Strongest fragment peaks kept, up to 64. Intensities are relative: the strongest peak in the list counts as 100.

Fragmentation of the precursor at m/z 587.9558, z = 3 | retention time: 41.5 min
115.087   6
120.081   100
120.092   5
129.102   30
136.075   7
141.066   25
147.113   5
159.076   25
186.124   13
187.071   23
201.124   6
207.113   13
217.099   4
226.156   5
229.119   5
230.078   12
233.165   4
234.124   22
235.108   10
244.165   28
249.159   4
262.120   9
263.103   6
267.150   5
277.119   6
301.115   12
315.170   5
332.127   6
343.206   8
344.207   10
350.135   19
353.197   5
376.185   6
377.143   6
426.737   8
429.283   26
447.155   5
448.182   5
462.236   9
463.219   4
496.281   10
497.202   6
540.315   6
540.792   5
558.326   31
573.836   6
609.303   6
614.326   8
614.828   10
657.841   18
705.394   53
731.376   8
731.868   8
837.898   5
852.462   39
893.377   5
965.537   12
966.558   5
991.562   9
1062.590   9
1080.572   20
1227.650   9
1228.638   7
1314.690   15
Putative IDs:
1) ADNFSFDLFFEGKPK [high]
Mods: none; Precursor mass error: +2.6 ppm; Intensity explained: 78%; Cleavages seen: 11 of 14; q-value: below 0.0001; Protein: diphosphomevalonate decarboxylase (Celly_0839, F0RCY4); Position in protein: 69-83; Protein's organism: Cellulophaga lytica; Order not shown by the fragments: A1-D2, D7-L8, G12-K13
Peak assignments:
115.087   6 ?
120.081   100 immonium F
120.092   5 ?
129.102   30 y1-H2O
136.075   7 ?
141.066   25 ?
147.113   5 y1
159.076   25 a2
186.124   13 internal GK
187.071   23 b2
201.124   6 internal DL-CO
207.113   13 internal FS-CO
217.099   4 internal FS-H2O
226.156   5 y2-H2O
229.119   5 internal DL
230.078   12 internal DN
233.165   4 ?
234.124   22 internal NF-CO
235.108   10 internal FS
244.165   28 y2
249.159   4 ?
262.120   9 internal NF
263.103   6 internal FD
267.150   5 ?
277.119   6 internal FE
301.115   12 b3
315.170   5 ?
332.127   6 internal SFD-H2O
343.206   8 ?
344.207   10 ?
350.135   19 internal SFD
353.197   5 y6++
376.185   6 internal FDL
377.143   6 ?
426.737   8 y7++
429.283   26 y4
447.155   5 ?
448.182   5 b4
462.236   9 internal FEGK
463.219   4 internal SFDL
496.281   10 ?
497.202   6 internal FSFD
540.315   6 y5-H2O
540.792   5 y9++
558.326   31 y5
573.836   6 ?
609.303   6 ?
614.326   8 y10++
614.828   10 y10++ isotope
657.841   18 y11++
705.394   53 y6
731.376   8 y12++
731.868   8 ?
837.898   5 ?
852.462   39 y7
893.377   5 b8-NH3
965.537   12 ?
966.558   5 ?
991.562   9 ?
1062.590   9 ?
1080.572   20 y9
1227.650   9 y10
1228.638   7 ?
1314.690   15 ?

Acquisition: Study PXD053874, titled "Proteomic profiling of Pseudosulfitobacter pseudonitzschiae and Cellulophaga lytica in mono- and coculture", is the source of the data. Species in the dataset: Cellulophaga lytica and Pseudosulfitobacter pseudonitzschiae. The sample: material: cells from agar colonies; medium: RMAR agar (1.2% agar). The digest was prepared with trypsin. MS instrument: Orbitrap Exploris 480 | fragmentation: HCD.